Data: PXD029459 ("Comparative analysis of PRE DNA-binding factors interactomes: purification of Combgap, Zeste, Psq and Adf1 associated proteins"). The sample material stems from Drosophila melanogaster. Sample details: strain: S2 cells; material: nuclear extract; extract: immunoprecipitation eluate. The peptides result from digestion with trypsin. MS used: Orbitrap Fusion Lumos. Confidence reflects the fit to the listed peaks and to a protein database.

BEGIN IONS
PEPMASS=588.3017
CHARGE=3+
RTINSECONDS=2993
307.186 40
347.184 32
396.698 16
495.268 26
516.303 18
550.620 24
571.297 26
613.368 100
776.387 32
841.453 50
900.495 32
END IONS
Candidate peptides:
- NPEISHMLNNPDLLR | 60%
Peak labels:
* 307.186 = y5++
* 613.368 = y5
* 776.387 = y13++
* 841.453 = y7